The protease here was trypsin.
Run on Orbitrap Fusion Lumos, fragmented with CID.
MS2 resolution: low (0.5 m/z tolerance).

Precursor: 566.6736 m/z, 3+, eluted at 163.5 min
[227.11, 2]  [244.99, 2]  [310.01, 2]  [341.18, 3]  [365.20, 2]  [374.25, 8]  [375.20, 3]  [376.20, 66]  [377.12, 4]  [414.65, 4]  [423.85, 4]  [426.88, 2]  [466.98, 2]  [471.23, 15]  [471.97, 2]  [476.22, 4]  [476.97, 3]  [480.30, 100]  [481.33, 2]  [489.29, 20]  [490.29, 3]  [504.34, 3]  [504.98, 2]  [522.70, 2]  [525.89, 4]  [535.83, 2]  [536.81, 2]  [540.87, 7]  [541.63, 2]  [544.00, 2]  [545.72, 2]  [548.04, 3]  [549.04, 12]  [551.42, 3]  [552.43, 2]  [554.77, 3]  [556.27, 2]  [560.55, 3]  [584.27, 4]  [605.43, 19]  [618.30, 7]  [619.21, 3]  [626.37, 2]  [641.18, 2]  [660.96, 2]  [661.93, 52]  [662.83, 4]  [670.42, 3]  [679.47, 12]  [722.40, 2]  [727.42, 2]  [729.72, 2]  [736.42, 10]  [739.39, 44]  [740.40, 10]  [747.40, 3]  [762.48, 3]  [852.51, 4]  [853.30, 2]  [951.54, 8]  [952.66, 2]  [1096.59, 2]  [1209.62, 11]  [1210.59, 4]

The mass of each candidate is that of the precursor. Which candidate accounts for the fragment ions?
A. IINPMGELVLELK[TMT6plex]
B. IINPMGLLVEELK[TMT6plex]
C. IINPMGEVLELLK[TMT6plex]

It is B, IINPMGLLVEELK[TMT6plex].

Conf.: high, 99%
Matched peaks: 227.11 -> b2, 341.18 -> b3, 374.25 -> y4++, 376.20 -> y1, 377.12 -> y1 13C, 423.85 -> y5++, 426.88 -> b8++, 471.23 -> y6-H2O++ or y2-H2O, 476.22 -> b9++, 480.30 -> y6++, 489.29 -> y2, 490.29 -> y2 13C, 540.87 -> b10++, 605.43 -> b11++, 618.30 -> y3, 619.21 -> y3 13C, 626.37 -> b6, 661.93 -> b12++, 670.42 -> y10-H2O++, 679.47 -> y10++, 722.40 -> b7-NH3, 727.42 -> y11-H2O++, 736.42 -> y11++, 739.39 -> b7, 740.40 -> b7 13C, 747.40 -> y4, 852.51 -> b8, 951.54 -> b9, 952.66 -> b9 13C, 1209.62 -> b11, 1210.59 -> b11 13C